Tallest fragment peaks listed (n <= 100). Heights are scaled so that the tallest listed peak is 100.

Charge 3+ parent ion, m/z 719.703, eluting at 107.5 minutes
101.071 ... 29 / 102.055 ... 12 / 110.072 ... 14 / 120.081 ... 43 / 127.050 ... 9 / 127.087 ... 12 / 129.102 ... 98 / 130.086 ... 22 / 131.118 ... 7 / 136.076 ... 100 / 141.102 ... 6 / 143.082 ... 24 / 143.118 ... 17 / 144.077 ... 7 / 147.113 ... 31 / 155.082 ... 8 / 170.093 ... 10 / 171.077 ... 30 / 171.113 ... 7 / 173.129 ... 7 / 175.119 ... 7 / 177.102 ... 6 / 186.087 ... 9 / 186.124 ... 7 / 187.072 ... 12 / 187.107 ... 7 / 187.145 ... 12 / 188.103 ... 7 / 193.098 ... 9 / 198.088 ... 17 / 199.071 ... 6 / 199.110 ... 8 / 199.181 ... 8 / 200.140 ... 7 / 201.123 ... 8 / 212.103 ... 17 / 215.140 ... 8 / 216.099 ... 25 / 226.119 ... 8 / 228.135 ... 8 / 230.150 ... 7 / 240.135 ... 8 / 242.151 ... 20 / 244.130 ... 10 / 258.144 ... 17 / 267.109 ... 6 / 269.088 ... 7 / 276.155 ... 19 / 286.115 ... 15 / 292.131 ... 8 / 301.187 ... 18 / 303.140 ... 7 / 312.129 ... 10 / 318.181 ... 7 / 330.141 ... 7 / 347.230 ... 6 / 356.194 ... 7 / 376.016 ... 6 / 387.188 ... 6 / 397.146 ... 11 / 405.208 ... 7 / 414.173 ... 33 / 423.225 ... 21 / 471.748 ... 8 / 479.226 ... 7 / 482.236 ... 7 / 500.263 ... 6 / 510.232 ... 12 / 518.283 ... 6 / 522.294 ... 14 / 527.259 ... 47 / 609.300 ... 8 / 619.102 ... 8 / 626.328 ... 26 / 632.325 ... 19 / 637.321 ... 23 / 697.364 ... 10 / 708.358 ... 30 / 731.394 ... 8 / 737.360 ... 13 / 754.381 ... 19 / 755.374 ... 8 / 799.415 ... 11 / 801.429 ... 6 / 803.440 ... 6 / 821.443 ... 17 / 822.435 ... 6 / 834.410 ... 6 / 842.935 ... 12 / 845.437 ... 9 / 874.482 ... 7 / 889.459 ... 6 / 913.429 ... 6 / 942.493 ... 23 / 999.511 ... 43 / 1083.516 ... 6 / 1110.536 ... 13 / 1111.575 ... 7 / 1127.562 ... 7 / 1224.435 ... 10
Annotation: 147.113: y1 +K | 276.155: y2 +E | 518.283: y4 +LE | 632.325: y5 +N | 731.394: y6 +V | 845.437: y7 +N | 423.225: y7++ | 942.493: y8 +P | 471.748: y8++ | 999.511: y9 +G | 500.263: y9++ | 1127.562: y10 +Q | 286.115: b2 +[Carbamidomethyl]-NN | 414.173: b3 +Q | 527.259: b4 +L | 626.328: b5 +V | 697.364: b6 +A | 754.381: b7 +G | 129.102: y1-H2O | 130.086: y1-NH3 | 258.144: y2-H2O | 387.188: y3-H2O | 1110.536: y10-NH3 | 269.088: b2-NH3 | 397.146: b3-NH3 | 510.232: b4-NH3 | 609.300: b5-NH3 | 737.360: b7-NH3 | 144.077: a1 | 228.135: int(VAG) | 292.131: int(AGY) | 356.194: int(NQL) | 101.071: imm(Q) | 102.055: imm(E) | 136.076: imm(Y)
Ranked matches:
  [Carbamidomethyl]-NNQLVAGYLQGPNVNLEEK (confidence 65%)
Precursor neutral mass: 2156.087 Da

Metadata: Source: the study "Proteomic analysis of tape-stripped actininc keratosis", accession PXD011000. Species: Homo sapiens. Sample conditions: material: skin stratum corneum (tape strip); clinical group: actinic keratosis lesion. The proteins underwent trypsin digestion. MS2 spectra: HCD, acquired on Q Exactive.